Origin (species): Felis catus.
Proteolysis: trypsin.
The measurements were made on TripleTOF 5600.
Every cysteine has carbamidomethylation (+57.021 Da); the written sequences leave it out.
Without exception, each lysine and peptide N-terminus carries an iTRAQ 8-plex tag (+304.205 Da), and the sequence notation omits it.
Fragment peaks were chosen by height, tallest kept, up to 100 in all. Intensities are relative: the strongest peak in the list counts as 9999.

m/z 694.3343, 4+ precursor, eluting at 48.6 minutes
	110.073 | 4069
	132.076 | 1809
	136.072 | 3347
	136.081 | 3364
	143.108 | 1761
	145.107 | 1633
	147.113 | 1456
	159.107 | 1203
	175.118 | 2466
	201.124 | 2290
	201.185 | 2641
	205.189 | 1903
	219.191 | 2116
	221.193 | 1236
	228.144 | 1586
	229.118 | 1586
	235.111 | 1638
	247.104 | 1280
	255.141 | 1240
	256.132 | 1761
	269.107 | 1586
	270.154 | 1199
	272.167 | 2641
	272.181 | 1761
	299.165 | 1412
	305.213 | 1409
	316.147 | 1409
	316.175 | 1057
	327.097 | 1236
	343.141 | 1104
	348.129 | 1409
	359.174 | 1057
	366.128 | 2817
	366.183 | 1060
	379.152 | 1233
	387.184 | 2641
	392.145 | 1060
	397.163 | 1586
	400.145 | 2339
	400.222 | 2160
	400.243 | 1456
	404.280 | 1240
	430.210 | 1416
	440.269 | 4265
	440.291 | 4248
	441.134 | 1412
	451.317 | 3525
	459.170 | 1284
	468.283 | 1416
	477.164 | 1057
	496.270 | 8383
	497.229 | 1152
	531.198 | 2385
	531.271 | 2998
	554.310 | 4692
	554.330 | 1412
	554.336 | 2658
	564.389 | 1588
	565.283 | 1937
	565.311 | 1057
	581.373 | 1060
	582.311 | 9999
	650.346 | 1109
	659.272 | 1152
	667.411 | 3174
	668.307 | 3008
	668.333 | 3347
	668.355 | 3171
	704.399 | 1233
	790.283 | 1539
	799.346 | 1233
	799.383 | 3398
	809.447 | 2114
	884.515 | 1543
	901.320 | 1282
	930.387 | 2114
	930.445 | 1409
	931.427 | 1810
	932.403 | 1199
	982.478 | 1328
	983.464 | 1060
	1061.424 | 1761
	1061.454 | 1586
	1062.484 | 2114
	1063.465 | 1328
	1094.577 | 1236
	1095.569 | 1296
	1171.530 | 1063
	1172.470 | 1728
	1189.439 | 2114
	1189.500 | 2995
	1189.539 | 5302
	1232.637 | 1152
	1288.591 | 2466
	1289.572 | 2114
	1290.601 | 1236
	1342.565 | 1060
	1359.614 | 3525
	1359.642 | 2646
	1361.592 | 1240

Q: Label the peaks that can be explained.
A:
- Imm-H, 110.073
- y1, 175.118
- y2-NH3, 255.141
- y2, 272.167
- cleaved tag, 305.213
- VQM internal, 359.174
- YSD internal, 366.128
- SDIA internal, 387.184
- HMQ internal, 397.163
- MMH internal, 400.145
- y3, 400.222
- AVQM internal, 430.210
- y4, 531.271
- a2, 554.330
- b2-NH3, 565.283
- b2, 582.311
- a3, 667.411
- y5, 668.333
- y6, 799.383
- b4, 809.447
- y8, 1061.454
- y9-NH3, 1172.470
- y9, 1189.500
- y10, 1288.591
- y11-NH3, 1342.565
- y11, 1359.614

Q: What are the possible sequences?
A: NYINQYSDIAVQMMMHMQPR (prob. 99%)

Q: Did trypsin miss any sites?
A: No missed sites.